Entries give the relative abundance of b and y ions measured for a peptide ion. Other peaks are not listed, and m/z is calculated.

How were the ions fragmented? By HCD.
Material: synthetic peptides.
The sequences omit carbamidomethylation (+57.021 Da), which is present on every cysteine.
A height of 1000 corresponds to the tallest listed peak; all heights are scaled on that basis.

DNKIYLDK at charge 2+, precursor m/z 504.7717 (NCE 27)
147.1128;289[y1] 230.0771;125[b2] 262.1397;266[y2] 326.1892;7[y5²⁺] 358.1721;103[b3] 375.2238;143[y3]
390.2367;163[y6²⁺] 431.7189;7[b7²⁺] 447.2582;1000[y7²⁺] 471.2562;210[b4] 538.2871;506[y4] 634.3195;90[b5]
651.3712;612[y5] 747.4036;84[b6] 779.4662;293[y6] 862.4305;106[b7] 893.5091;10[y7]

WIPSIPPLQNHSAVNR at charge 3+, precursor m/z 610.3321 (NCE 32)
175.1190;7[y1] 300.1707;27[b2] 342.1828;4[y6²⁺] 459.2674;5[y4] 463.2336;5[y8²⁺] 519.7756;7[y9²⁺]
546.2994;13[y5] 568.3020;90[y10²⁺] 616.8284;1000[y11²⁺] 673.3704;29[y12²⁺] 683.3583;15[y6] 716.8864;7[y13²⁺]
765.4128;59[y14²⁺] 797.4012;19[y7] 925.4598;19[y8] 1038.5439;7[y9] 1135.5967;60[y10] 1232.6494;86[y11]

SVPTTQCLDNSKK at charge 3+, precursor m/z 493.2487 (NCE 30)
147.1128;56[y1] 187.1077;199[b2] 238.6450;15[y4²⁺] 275.2078;18[y2] 296.1585;12[y5²⁺] 352.7005;5[y6²⁺]
362.2398;32[y3] 432.7158;14[y7²⁺] 476.2827;104[y4] 496.7451;27[y8²⁺] 547.2690;146[y9²⁺] 591.3097;169[y5]
597.7928;176[y10²⁺] 646.3192;1000[y11²⁺] 704.3937;68[y6] 864.4244;133[y7] 992.4830;47[y8] 1093.5306;108[y9]
1194.5784;51[y10]

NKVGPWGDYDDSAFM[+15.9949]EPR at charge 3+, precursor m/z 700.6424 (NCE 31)
175.1190;468[y1] 243.1452;319[b2] 272.1717;908[y2] 342.2136;315[b3] 348.1627;248[y5²⁺] 399.2350;174[b4]
401.2143;300[y3] 427.7114;35[b8²⁺] 548.2497;650[y4] 624.2700;28[b11²⁺] 682.3671;254[b6] 695.3181;1000[y5]
739.3886;55[b7] 766.3552;472[y6] 853.3873;361[y7] 854.4155;403[b8] 968.4142;252[y8] 1017.4789;62[b9]
1083.4412;205[y9] 1132.5059;81[b10] 1246.5045;52[y10] 1247.5327;69[b11] 1361.5314;43[y11] 1405.6019;37[b13]
1418.5529;44[y12]

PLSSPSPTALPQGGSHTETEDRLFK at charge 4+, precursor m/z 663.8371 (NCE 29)
147.1128;38[y1] 211.1441;54[b2] 294.1812;17[y2] 298.1761;18[b3] 385.2082;20[b4] 563.3664;15[y4]
567.9445;554[y15³⁺] 569.2930;95[b6] 569.7906;11[y9²⁺] 605.6392;43[y16³⁺] 638.3200;20[y10²⁺] 695.3517;43[y19³⁺]
710.3468;18[y12²⁺] 738.8575;163[y13²⁺] 756.7134;32[y21³⁺] 767.3934;50[b8] 802.8868;57[y14²⁺] 807.4359;21[y6]
838.4305;207[b9] 851.4132;1000[y15²⁺] 852.4294;428[y24³⁺] 907.9552;58[y16²⁺] 943.4738;51[y17²⁺] 951.5146;65[b10]
993.9976;26[y18²⁺]

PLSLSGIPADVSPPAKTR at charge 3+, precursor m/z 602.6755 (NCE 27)
175.1190;11[y1] 211.1441;311[b2] 276.1666;14[y2] 286.6794;30[y5²⁺] 298.1761;166[b3] 335.2057;467[y6²⁺]
378.7218;135[y7²⁺] 404.2616;9[y3] 411.2602;57[b4] 428.2560;77[y8²⁺] 475.2987;13[y4] 485.7694;44[y9²⁺]
498.2922;61[b5] 521.2880;15[y10²⁺] 555.3137;78[b6] 569.8144;1000[y11²⁺] 572.3515;173[y5] 626.3564;67[y12²⁺]
654.8671;208[y13²⁺] 668.3978;280[b7] 669.4042;619[y6] 698.3832;402[y14²⁺] 754.9252;161[y15²⁺] 756.4363;331[y7]
798.4412;815[y16²⁺] 836.4876;13[b9] 854.9832;137[y17²⁺] 855.5047;150[y8] 951.5146;184[b10] 970.5316;73[y9]
1041.5687;37[y10] 1050.5830;29[b11] 1137.6150;34[b12] 1138.6215;383[y11] 1308.7271;5[y13] 1395.7590;5[y14]

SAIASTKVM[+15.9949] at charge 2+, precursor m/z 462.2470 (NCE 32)
159.0764;369[b2] 166.0532;188[y1] 265.1216;175[y2] 272.1605;308[b3] 343.1976;39[b4] 393.2166;248[y3]
494.2643;205[y4] 581.2963;768[y5] 652.3334;1000[y6] 765.4175;123[y7]

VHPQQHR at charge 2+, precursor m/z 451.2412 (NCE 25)
175.1190;26[y1] 237.1346;505[b2] 312.1779;4[y2] 333.1775;79[y5²⁺] 334.1874;2[b3] 401.7070;107[y6²⁺]
440.2365;8[y3] 568.2950;14[y4] 665.3478;1000[y5] 727.3634;8[b6]

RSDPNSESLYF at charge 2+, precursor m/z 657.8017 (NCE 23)
166.0863;301[y1] 329.1496;529[y2] 329.1512;529[b6²⁺] 359.1674;32[b3] 393.6725;30[b7²⁺] 437.1885;92[b8²⁺]
493.7305;61[b9²⁺] 575.2622;204[b10²⁺] 786.3376;69[b7] 873.3697;104[b8] 986.4537;1000[b9] 1149.5171;229[b10]

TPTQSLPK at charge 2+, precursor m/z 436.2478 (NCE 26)
147.1128;45[y1] 199.1077;166[b2] 244.1656;273[y2] 300.1554;12[b3] 337.1976;51[y6²⁺] 357.2496;19[y3]
385.7240;1000[y7²⁺] 428.2140;18[b4] 444.2816;82[y4] 515.2460;25[b5] 572.3402;102[y5] 628.3301;44[b6]
673.3879;378[y6] 725.3828;9[b7] 770.4407;125[y7]

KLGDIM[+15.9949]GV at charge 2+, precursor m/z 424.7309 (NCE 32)
118.0863;361[y1] 175.1077;752[y2] 242.1863;46[b2] 299.2078;40[b3] 322.1431;144[y3] 337.6807;134[b6²⁺]
366.1915;22[b7²⁺] 414.2347;305[b4] 435.2272;16[y4] 527.3188;1000[b5] 674.3542;195[b6] 731.3756;166[b7]

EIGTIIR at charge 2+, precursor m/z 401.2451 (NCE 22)
175.1190;82[y1] 243.1339;47[b2] 251.6710;17[y4²⁺] 280.1818;42[y5²⁺] 288.2030;183[y2] 401.2871;1000[y3]
502.3347;40[y4] 559.3562;417[y5]

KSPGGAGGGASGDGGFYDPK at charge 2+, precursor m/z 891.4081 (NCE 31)
147.1128;52[y1] 216.1343;20[b2] 244.1656;1000[y2] 313.1870;4[b3] 359.1925;34[y3] 427.2299;4[b5]
498.2671;20[b6] 522.2559;23[y4] 555.2885;10[b7] 669.3243;20[y5] 669.3315;20[b9] 726.3457;10[y6]
735.3182;5[y17²⁺] 740.3686;17[b10] 769.8290;5[b18²⁺] 783.3672;75[y7] 783.8446;483[y18²⁺] 818.3553;14[b19²⁺]
827.3606;114[y19²⁺] 884.4221;5[b12] 898.3941;14[y8] 955.4156;26[y9] 999.4490;71[b13] 1042.4476;43[y10]
1113.4847;31[y11] 1113.4919;31[b15] 1170.5062;22[y12] 1227.5277;25[y13] 1260.5603;18[b16] 1284.5491;52[y14]
1355.5862;10[y15] 1412.6077;10[y16] 1423.6237;15[b17] 1469.6292;12[y17] 1538.6506;225[b18] 1566.6819;17[y18]